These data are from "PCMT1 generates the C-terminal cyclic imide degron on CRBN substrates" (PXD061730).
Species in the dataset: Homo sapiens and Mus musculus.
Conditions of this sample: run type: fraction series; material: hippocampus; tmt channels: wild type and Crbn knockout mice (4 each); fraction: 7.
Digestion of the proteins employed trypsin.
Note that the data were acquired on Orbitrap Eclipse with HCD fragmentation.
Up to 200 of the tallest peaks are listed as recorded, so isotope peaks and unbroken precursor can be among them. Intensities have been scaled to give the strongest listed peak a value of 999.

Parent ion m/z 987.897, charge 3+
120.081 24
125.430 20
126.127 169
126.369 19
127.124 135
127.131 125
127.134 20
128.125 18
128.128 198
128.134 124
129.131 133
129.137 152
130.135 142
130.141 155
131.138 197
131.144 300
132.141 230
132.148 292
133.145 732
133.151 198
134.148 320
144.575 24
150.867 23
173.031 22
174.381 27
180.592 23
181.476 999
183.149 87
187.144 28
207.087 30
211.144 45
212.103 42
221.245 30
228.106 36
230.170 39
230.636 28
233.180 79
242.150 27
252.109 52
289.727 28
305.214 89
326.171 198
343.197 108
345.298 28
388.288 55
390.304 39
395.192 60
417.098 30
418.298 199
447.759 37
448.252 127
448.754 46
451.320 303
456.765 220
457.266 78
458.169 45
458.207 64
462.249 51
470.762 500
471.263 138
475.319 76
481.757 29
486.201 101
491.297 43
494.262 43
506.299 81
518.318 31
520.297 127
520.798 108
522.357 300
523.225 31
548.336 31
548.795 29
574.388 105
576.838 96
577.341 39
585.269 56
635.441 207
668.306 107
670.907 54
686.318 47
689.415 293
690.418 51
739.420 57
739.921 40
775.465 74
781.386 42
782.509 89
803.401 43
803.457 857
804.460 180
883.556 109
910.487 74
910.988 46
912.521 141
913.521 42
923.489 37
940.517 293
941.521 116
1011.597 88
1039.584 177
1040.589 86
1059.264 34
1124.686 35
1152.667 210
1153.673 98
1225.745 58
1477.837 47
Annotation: 120.081 -> Imm-F; 126.127 -> tag reporter; 127.124 -> tag reporter; 127.131 -> tag reporter; 127.134 -> tag reporter; 128.125 -> tag reporter; 128.128 -> tag reporter; 128.134 -> tag reporter; 129.131 -> tag reporter; 129.137 -> tag reporter; 130.135 -> tag reporter; 130.141 -> tag reporter; 131.138 -> tag reporter; 131.144 -> tag reporter; 132.141 -> tag reporter; 132.148 -> tag reporter; 133.145 -> tag reporter; 133.151 -> tag reporter; 134.148 -> tag reporter; 183.149 -> internal LP-CO; 211.144 -> internal LP; 242.150 -> internal LQ; 252.109 -> internal NH; 305.214 -> tag ion; 326.171 -> internal PLD; 343.197 -> internal TLQ; 390.304 -> a1; 418.298 -> b1; 451.320 -> y1; 462.249 -> b6-NH3++; 470.762 -> b6++; 471.263 -> b6++ isotope; 475.319 -> b2; 486.201 -> internal PLDC(+57.02); 520.297 -> b7++; 520.798 -> b7++ isotope; 522.357 -> y2; 574.388 -> b3; 576.838 -> b8++; 577.341 -> b8++ isotope; 585.269 -> internal PLDC(+57.02)V; 635.441 -> y3; 686.318 -> internal PLDC(+57.02)VT; 689.415 -> b4; 690.418 -> b4 isotope; 739.420 -> b11++; 739.921 -> b11++ isotope; 775.465 -> a5; 782.509 -> y4; 803.457 -> b5; 804.460 -> b5 isotope; 883.556 -> y5; 910.487 -> b14-H2O++; 910.988 -> b14-H2O++ isotope; 912.521 -> a6; 913.521 -> a6 isotope; 923.489 -> b6-NH3; 940.517 -> b6; 941.521 -> b6 isotope; 1039.584 -> b7; 1040.589 -> b7 isotope; 1152.667 -> b8; 1153.673 -> b8 isotope; 1225.745 -> y8; 1477.837 -> b11
Rank 1: (+304.21)-IGVDNHVLPLDC(+57.02)VTLQTFLAK(+304.21)
Conf.: near certain
Could also be: none
Share of listed intensity explained: 77%
Bonds covered: 15 of 20
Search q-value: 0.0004
Protein's organism: Mus musculus
Measured neutral mass: 2960.669 Da
Order taken from the database: P9-D11, C12-V13, T14-Q16